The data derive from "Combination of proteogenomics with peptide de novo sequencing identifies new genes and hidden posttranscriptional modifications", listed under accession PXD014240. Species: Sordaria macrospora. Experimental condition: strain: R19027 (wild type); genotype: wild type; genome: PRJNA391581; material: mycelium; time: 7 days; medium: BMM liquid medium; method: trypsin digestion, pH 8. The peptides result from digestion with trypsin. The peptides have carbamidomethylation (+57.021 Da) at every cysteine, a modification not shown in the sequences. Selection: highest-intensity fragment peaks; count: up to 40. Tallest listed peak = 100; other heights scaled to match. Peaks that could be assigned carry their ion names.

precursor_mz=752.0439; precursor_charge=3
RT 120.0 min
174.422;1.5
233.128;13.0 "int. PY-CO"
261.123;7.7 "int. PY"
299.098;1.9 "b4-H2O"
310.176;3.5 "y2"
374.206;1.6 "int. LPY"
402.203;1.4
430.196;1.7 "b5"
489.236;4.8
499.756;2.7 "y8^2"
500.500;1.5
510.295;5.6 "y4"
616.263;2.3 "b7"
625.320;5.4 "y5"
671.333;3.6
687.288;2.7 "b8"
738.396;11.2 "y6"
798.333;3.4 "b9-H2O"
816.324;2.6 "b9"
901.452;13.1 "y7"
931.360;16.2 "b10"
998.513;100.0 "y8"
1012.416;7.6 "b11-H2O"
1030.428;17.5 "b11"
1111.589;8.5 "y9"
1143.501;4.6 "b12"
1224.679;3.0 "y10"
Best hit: N[Deamidated]GSGLDAAEDVLLPYLDSLYK (confident)
Error: +2.0 ppm; Backbone bonds with an ion: 13 of 20; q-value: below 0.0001; Observed mass: 2253.110 Da; Order not shown by the fragments: N1-L5, D6-A7, S18-L19, Y20-K21